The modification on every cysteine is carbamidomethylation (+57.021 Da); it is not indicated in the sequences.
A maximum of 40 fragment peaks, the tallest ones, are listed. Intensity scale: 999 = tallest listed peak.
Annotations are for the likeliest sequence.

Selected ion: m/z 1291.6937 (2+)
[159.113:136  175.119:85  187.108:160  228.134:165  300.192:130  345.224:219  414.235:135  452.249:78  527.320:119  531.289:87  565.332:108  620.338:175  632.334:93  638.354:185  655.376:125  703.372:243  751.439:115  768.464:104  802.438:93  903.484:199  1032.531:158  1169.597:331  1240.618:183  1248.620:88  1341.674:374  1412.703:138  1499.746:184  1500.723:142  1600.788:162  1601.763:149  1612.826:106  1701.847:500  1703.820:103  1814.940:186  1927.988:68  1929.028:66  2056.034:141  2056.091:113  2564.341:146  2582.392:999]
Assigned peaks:
* 159.113 = a2+
* 175.119 = y1+
* 187.108 = b2+
* 228.134 = LN internal
* 300.192 = b3+
* 345.224 = y3+
* 414.235 = b4+
* 527.320 = b5+
* 531.289 = y5+
* 632.334 = y6+
* 638.354 = b7-NH3+
* 655.376 = b7+
* 703.372 = y7+
* 751.439 = b8-NH3+
* 768.464 = b8+
* 802.438 = y8+
* 903.484 = y9+
* 1032.531 = y10+
* 1169.597 = y11+
* 1240.618 = y12+
* 1341.674 = y13+
* 1412.703 = y14+
* 1499.746 = y15+
* 1600.788 = y16+
* 1701.847 = y17+
* 1814.940 = y18+
* 1927.988 = y19+
* 2056.091 = y21+
* 2582.392 = precursor+
Peptide candidates: {"SVLNLGALLTTSATAHETVATGEGLR": "secure"}
Chemical formula: C110H188N32O39; Theoretical neutral mass: 2581.3711 Da; Mass error: +0.7 ppm; Intensity explained: 82%; Bonds covered: 21 of 25; From protein: Tripartite motif-containing protein 3 (TRIM3, O75382); Protein positions: 308-333; Species: Homo sapiens; Order taken from the database: S1-V2, G6-A7, G22-E23, G24-L25

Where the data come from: Source organism: Homo sapiens. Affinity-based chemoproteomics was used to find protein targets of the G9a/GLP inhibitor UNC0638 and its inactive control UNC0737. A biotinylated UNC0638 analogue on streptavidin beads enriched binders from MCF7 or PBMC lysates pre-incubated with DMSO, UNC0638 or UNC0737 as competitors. Sample conditions: strain: MCF7; material: whole cell lysate; extract: affinity pull-down on immobilised UNC0965 (biotinylated UNC0638). For digestion, trypsin was used. Spectra were acquired on Q Exactive. Processing: isotope clusters collapsed and converted to charge 1; other peaks left as measured.